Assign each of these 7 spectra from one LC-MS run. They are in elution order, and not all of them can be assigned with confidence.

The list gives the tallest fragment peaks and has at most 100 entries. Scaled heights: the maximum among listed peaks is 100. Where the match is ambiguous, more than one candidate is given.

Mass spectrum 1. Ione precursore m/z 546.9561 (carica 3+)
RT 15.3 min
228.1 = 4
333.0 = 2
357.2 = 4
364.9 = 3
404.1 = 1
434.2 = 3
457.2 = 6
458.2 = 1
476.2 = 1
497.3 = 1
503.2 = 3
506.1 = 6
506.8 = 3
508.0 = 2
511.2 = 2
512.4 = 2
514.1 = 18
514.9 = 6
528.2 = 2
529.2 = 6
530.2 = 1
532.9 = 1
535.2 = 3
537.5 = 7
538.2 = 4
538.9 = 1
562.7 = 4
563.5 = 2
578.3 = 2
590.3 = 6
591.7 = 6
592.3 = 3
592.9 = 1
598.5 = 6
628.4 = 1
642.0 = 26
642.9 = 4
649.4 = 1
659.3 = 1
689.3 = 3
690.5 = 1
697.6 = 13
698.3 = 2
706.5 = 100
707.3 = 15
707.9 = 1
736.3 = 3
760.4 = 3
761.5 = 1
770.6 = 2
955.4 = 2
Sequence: VKESALPADRN[Deamidated]GQPR
Conf.: high
Explained intensity: 66%
Cleavages seen: 7 of 14
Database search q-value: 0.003
Measured neutral mass: 1637.846 Da
Fragment ions: {"228.1": "b2", "357.2": "b3", "364.9": "y6^2", "457.2": "y4", "458.2": "y4 M+1", "514.1": "y14^3", "562.7": "y10^2", "598.5": "y11^2", "642.0": "y12^2", "697.6": "y13-H2O^2", "706.5": "y13^2", "707.3": "b7-H2O"}

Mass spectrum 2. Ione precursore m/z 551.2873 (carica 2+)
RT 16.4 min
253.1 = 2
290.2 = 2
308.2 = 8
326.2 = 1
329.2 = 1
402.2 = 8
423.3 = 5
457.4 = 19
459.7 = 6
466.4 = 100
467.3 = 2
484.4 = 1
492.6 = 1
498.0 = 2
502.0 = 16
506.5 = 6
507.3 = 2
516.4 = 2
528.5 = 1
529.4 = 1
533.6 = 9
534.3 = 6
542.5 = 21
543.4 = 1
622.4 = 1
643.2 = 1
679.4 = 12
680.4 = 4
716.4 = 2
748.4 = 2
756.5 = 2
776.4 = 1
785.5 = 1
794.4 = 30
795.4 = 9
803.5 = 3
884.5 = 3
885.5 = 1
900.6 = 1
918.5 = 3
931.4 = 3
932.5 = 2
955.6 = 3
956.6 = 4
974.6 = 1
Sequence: VAHN[Deamidated]GYLQAK
Conf.: very high
Explained intensity: 69%
Cleavages seen: 6 of 9
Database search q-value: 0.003
Measured neutral mass: 1100.560 Da
Fragment ions: {"290.2": "b3-H2O", "308.2": "b3", "423.3": "b4", "466.4": "y8^2", "502.0": "y9^2", "542.5": "precursor-H2O^2", "679.4": "y6", "680.4": "y6 M+1", "794.4": "y7", "795.4": "y7 M+1", "884.5": "b8", "885.5": "b8 M+1", "931.4": "y8", "932.5": "y8 M+1", "955.6": "b9"}

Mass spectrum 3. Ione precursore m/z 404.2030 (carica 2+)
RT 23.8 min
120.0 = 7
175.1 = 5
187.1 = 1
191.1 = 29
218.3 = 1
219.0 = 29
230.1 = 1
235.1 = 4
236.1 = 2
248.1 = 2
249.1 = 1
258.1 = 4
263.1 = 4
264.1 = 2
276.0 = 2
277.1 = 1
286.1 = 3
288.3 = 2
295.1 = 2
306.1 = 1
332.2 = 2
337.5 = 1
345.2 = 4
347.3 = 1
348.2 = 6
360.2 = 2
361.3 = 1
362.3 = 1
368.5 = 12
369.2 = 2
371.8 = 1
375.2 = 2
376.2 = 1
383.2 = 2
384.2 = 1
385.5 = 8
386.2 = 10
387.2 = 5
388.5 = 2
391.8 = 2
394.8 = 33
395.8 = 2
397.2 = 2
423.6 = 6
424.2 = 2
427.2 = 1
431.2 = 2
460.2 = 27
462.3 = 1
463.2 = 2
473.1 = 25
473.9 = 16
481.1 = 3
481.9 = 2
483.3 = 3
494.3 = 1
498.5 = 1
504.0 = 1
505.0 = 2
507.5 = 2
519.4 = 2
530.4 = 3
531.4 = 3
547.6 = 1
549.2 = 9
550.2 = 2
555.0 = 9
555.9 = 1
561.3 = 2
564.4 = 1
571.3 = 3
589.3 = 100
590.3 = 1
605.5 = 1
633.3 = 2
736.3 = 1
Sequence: AFEN[Deamidated]GIR
Conf.: very high
Explained intensity: 58%
Cleavages seen: 6 of 6
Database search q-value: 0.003
Measured neutral mass: 806.391 Da
Fragment ions: {"120.0": "immonium F", "175.1": "y1", "191.1": "a2", "219.0": "b2", "288.3": "y2", "345.2": "y3", "348.2": "b3", "368.5": "y6^2", "394.8": "precursor-H2O^2", "460.2": "y4", "571.3": "y5-H2O", "589.3": "y5", "590.3": "y5 M+1"}

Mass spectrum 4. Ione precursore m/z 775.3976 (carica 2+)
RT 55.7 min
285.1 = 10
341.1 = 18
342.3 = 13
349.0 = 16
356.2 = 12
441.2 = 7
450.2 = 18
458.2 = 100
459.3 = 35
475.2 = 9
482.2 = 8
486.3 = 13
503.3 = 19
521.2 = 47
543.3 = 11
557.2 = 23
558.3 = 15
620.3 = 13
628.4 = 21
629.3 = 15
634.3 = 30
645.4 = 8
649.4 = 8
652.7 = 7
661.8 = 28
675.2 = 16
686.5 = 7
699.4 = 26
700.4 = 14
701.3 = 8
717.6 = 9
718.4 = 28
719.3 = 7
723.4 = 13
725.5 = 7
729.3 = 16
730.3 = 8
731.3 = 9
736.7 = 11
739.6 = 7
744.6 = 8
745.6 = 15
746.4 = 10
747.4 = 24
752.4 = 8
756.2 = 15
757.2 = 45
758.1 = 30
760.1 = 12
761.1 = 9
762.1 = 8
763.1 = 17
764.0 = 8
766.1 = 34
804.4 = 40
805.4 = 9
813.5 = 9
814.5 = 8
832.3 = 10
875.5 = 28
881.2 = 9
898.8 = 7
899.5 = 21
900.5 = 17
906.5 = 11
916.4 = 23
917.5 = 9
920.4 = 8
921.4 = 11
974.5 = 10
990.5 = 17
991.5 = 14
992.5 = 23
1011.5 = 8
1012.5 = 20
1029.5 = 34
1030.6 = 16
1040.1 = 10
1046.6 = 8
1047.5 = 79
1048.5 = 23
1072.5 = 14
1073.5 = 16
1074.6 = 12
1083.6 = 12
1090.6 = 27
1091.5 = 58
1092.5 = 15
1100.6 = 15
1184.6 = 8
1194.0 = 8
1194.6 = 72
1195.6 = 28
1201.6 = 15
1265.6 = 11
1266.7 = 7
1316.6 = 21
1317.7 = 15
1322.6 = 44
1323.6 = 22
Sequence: NLGAFGDAGLIATN[Deamidated]SK
Conf.: very high
Explained intensity: 48%
Cleavages seen: 13 of 15
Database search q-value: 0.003
Measured neutral mass: 1548.781 Da
Fragment ions: {"285.1": "b3", "349.0": "y3", "356.2": "b4", "450.2": "y4", "475.2": "a5", "486.3": "b5-NH3", "503.3": "b5", "521.2": "y5", "543.3": "b6-NH3", "634.3": "y6", "652.7": "y14-H2O^2", "661.8": "y14^2", "675.2": "b7", "718.4": "y15^2 or a8", "747.4": "y7", "766.1": "precursor-H2O^2", "804.4": "y8", "805.4": "y8 M+1", "875.5": "y9", "916.4": "b10", "917.5": "b10 M+1", "990.5": "y10", "1011.5": "b11-H2O", "1012.5": "b11-NH3", "1029.5": "b11", "1030.6": "b11 M+1", "1047.5": "y11", "1048.5": "y11 M+1", "1100.6": "b12", "1184.6": "b13-NH3", "1194.6": "y12", "1195.6": "y12 M+1", "1201.6": "b13", "1265.6": "y13", "1266.7": "y13 M+1", "1316.6": "b14", "1317.7": "b14 M+1", "1322.6": "y14", "1323.6": "y14 M+1"}

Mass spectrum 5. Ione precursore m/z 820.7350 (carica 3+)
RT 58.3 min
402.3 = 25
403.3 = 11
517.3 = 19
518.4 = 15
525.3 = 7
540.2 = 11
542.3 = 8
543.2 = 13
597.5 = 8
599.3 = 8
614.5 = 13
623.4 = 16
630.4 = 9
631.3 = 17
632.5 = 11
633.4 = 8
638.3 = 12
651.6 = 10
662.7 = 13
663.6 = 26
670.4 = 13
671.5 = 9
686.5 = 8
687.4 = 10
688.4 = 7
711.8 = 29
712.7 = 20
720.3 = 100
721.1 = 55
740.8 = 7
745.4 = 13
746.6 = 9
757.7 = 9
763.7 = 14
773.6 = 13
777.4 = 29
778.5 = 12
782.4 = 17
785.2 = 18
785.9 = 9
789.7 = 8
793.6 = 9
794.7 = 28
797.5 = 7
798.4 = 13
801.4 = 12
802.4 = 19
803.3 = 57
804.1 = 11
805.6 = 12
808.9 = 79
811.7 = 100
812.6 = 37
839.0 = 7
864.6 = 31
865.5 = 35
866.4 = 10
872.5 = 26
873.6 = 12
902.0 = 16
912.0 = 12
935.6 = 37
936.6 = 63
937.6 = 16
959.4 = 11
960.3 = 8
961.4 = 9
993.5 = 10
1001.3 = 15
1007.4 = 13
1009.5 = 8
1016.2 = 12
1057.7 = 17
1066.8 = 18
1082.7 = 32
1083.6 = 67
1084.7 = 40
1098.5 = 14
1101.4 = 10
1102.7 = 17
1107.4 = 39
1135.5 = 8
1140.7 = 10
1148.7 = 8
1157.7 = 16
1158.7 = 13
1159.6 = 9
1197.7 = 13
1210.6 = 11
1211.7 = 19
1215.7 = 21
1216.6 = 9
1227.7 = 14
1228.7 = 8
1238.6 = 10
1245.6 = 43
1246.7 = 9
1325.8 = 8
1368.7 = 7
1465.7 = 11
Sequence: AGTVTLDGTGQTISGN[Deamidated]NSFYNLTK
Conf.: low
Also possible: AGTVTLDGTGQTISGNN[Deamidated]SFYNLTK (low)
Same sequence; the site is what is uncertain.
Measured neutral mass: 2459.183 Da
Fragment ions for the leading candidate: {"525.3": "b6-H2O", "599.3": "b13-H2O^2", "638.3": "y5", "798.4": "b9-H2O", "872.5": "y7", "902.0": "y17^2", "912.0": "b19^2", "993.5": "b20^2", "1016.2": "y19^2", "1066.8": "y20^2", "1101.4": "y9", "1102.7": "b12", "1107.4": "b22^2", "1157.7": "b23^2 or y22-H2O^2", "1215.7": "b13", "1216.6": "b13 M+1", "1245.6": "y11", "1246.7": "y11 M+1"}

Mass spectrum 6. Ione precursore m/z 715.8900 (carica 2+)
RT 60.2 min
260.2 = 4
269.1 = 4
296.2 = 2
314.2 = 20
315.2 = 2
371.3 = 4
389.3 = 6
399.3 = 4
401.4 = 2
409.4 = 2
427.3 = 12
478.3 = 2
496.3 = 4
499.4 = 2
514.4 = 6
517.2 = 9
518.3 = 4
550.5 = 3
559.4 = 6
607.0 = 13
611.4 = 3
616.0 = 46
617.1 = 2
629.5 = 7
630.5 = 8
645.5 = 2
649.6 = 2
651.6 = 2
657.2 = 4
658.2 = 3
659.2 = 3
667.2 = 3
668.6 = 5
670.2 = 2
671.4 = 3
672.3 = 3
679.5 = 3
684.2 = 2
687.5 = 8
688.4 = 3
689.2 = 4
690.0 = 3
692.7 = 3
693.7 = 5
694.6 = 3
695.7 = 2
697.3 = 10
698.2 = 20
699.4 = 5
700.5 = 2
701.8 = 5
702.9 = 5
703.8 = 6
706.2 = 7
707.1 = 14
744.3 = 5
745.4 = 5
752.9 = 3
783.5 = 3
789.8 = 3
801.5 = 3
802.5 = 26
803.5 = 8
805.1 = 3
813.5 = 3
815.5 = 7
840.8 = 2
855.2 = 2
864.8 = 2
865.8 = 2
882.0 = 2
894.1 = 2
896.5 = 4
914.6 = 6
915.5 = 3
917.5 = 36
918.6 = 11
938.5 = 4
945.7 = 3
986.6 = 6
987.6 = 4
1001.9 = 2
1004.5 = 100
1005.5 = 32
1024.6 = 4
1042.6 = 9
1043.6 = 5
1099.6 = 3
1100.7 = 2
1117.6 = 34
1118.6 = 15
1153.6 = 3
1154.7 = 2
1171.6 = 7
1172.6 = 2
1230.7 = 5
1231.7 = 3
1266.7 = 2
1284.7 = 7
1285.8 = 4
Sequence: SLLLSDN[Deamidated]GLQELK
Conf.: very high
Explained intensity: 72%
Cleavages seen: 11 of 12
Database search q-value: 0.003
Measured neutral mass: 1429.765 Da
Fragment ions: {"260.2": "y2", "296.2": "b3-H2O", "314.2": "b3", "371.3": "y3-H2O", "389.3": "y3", "399.3": "a4", "409.4": "b4-H2O", "427.3": "b4", "496.3": "b5-H2O", "514.4": "b5", "517.2": "y4", "518.3": "y4 M+1", "607.0": "y11-H2O^2", "611.4": "b6-H2O", "616.0": "y11^2", "629.5": "b6", "630.5": "y5", "687.5": "y6", "688.4": "y6 M+1", "707.1": "precursor-H2O^2", "744.3": "b7", "783.5": "b8-H2O", "801.5": "b8", "802.5": "y7", "803.5": "y7 M+1", "896.5": "b9-H2O", "914.6": "b9", "915.5": "b9 M+1", "917.5": "y8", "918.6": "y8 M+1", "986.6": "y9-H2O", "1004.5": "y9", "1005.5": "y9 M+1", "1024.6": "b10-H2O", "1042.6": "b10", "1043.6": "b10 M+1", "1117.6": "y10", "1118.6": "y10 M+1", "1153.6": "b11-H2O", "1171.6": "b11", "1172.6": "b11 M+1", "1230.7": "y11", "1231.7": "y11 M+1", "1266.7": "b12-H2O", "1284.7": "b12", "1285.8": "b12 M+1"}

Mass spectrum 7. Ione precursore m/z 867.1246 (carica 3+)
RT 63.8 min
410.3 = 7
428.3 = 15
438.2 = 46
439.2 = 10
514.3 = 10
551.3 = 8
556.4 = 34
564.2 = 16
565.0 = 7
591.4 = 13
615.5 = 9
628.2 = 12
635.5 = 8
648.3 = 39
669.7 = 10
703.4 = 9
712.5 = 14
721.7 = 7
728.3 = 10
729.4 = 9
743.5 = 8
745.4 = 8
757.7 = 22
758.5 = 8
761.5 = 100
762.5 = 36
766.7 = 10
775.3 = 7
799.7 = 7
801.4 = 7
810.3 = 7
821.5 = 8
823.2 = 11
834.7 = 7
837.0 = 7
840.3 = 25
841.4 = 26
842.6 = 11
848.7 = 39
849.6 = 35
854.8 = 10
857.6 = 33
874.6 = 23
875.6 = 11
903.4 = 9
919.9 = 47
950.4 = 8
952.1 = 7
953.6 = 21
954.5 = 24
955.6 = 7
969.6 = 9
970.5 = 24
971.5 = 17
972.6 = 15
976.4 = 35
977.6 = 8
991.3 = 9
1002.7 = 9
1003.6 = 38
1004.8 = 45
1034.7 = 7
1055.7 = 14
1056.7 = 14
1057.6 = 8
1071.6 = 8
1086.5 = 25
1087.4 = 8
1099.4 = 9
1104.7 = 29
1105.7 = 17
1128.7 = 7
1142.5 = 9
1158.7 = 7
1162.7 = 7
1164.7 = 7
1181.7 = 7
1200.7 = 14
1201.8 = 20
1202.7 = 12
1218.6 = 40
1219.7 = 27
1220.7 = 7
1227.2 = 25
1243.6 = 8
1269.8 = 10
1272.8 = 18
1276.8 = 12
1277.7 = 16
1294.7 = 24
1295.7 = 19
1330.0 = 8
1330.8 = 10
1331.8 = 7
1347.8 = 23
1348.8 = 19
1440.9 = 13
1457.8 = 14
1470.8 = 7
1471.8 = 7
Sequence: ITDN[Deamidated]SNPQVTATSPAVQILGYPAIK
Conf.: moderate
Also possible: ITDNSN[Deamidated]PQVTATSPAVQILGYPAIK (very low)
Same sequence; the site is what is uncertain.
Measured neutral mass: 2598.352 Da
Fragment ions for the leading candidate: {"410.3": "y4-H2O", "428.3": "y4", "514.3": "b5-H2O", "591.4": "y5", "628.2": "b6-H2O", "635.5": "y12^2", "648.3": "y6", "761.5": "y7", "762.5": "y7 M+1", "874.6": "y8", "875.6": "y8 M+1", "919.9": "b18^2", "970.5": "b9", "971.5": "b9 M+1", "976.4": "b19^2", "1002.7": "y9", "1004.8": "b20^2", "1034.7": "y20^2", "1071.6": "b10", "1086.5": "b21^2", "1142.5": "b11", "1227.2": "b24^2", "1269.8": "y12", "1330.8": "b13", "1331.8": "b13 M+1", "1457.8": "y14"}

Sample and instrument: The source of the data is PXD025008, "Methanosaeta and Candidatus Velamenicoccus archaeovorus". Recorded for this sample: run type: fraction series; organism: Methanosaeta and Candidatus Velamenicoccus archaeovorus (enrichment culture); material: cells; medium: methanogenic medium with limonene as carbon source; extract: 10 000 S pellet (10kS cells); fraction: gel slice 01. Protein cleavage by trypsin. Tandem mass spectra were obtained on LTQ Orbitrap Velos by means of CID fragmentation. Fragment m/z values are accurate only to about 0.5.